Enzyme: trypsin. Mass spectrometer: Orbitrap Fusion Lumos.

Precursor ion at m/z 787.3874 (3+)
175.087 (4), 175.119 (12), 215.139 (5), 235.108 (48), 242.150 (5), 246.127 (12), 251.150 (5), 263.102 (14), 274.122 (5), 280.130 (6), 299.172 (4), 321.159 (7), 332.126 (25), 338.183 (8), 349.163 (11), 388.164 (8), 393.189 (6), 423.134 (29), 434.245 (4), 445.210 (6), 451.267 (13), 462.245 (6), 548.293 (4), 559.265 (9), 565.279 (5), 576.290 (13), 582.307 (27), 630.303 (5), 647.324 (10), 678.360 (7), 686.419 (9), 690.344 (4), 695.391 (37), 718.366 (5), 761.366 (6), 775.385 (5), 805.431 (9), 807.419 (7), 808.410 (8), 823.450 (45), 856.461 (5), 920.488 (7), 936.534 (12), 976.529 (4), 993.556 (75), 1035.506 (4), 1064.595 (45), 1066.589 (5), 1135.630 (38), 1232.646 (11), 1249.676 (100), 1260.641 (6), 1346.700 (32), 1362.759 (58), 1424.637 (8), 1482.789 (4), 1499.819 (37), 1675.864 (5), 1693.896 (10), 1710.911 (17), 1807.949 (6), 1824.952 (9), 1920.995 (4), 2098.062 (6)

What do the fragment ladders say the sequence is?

In neutral form, the 3+ precursor at m/z 787.3874 has a mass of 2359.140 Da.

y fragments, read from the C-terminus, starting with one water and one proton (19.018):
y1 175.119: +156.101 = R
y2 338.183: +163.064 = Y
y3 451.267: +113.084 = L/I
y4 582.307: +131.040 = M
y5 695.391: +113.084 = L/I
y6 823.450: +128.059 = Q
y7 936.534: +113.084 = L/I
y8 993.556: +57.022 = G
y9 1064.595: +71.039 = A
y10 1135.630: +71.035 = A
y11 1249.676: +114.046 = N
y12 1362.759: +113.083 = L/I
y13 1499.819: +137.060 = H
y15 1710.911: +211.092 = possibly N + P (order not shown)
y16 1824.952: +114.041 = N
y18 2098.062: +273.110 = possibly C(+57.02) + L/I, or S + W (order not shown)
Final y -> MH+: 262.09 = possibly D + F, or M + M (order not shown)

b series, read from the N-terminus, beginning at a proton (1.007):
b2 263.102: +262.095 = possibly D + F, or M + M (order not shown)
b3 423.134: +160.032 = C(+57.02)
b 1424.637: +1001.503 = residues not identified by this step

b 423.134 plus y 1824.952 differs from the neutral mass plus two protons by 113.07 = L/I

Result: [262.095]C[Carbamidomethyl]LN[211.092]HLNAAGLQLMLYR, incomplete where a mass is shown. L = Leu or Ile.

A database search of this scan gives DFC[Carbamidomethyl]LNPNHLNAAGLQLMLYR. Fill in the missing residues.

262.095: DF, 262.095 by calculation
211.092: PN, 211.096 by calculation
Calculated mass 2359.157 Da; observed 2359.140 Da.

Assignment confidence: 90%
Fragment assignments:
y1: 175.119
a2: 235.108
LQ internal: 242.150
C[Carbamidomethyl]L-CO internal: 246.127
HL internal: 251.150
b2: 263.102
C[Carbamidomethyl]L internal: 274.122
LNA internal: 299.172
y2-NH3: 321.159
y2: 338.183
PNH internal: 349.163
C[Carbamidomethyl]LN internal: 388.164
b3: 423.134
y3-NH3: 434.245
y3: 451.267
PNHL internal: 462.245
y4-NH3: 565.279
PNHLN internal: 576.290
y4: 582.307
PNHLNA internal: 647.324
y5-NH3: 678.360
y5: 695.391
y6: 823.450
y7: 936.534
y8-NH3: 976.529
y8: 993.556
y9: 1064.595
y10: 1135.630
y11-NH3: 1232.646
y11: 1249.676
y12: 1362.759
b13: 1424.637
y13-NH3: 1482.789
y13: 1499.819
y15-NH3: 1693.896
y15: 1710.911
y16: 1824.952
y18: 2098.062